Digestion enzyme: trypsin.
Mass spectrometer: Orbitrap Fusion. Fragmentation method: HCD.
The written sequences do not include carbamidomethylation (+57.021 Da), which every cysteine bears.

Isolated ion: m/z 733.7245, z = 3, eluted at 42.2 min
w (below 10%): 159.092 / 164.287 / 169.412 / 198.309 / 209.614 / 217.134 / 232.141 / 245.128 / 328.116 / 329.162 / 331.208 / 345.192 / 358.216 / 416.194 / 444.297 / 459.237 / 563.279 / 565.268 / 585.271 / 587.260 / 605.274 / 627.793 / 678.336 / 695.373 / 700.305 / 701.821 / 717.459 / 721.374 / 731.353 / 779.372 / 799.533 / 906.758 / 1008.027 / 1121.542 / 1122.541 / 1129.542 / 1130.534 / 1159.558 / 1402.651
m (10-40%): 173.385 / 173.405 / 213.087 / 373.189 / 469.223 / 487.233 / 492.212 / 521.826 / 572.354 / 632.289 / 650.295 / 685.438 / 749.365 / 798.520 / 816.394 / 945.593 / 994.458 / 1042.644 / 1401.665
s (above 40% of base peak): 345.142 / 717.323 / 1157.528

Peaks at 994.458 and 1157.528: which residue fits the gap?
The interval measures 163.070 and matches tyrosine (Y), residue mass 163.063.

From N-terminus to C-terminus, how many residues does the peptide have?
The peptide is 21 residues long.

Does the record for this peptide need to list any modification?
The answer is no.

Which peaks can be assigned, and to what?
- y2 +GR, 232.14
- y3 +V, 331.21
- y4 +L, 444.30
- y5 +Q, 572.35
- y6 +I, 685.44
- y7 +L, 798.52
- y8 +F, 945.59
- y9 +P, 1042.64
- y9²⁺, 521.83
- y19²⁺, 1008.03
- b8, 779.37
- b10²⁺ +TG, 469.22
- b11 +G, 994.46
- b12 +Y, 1157.53
- b13²⁺ +P, 627.79
- PFL internal, 358.22

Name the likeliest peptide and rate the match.
ALDEAAHATGGYPFLIQLVGR, firm

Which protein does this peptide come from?
Orc1-like AAA ATPase domain-containing protein (FEAC_20330, A0A0D8FSQ2), residues 238 to 258.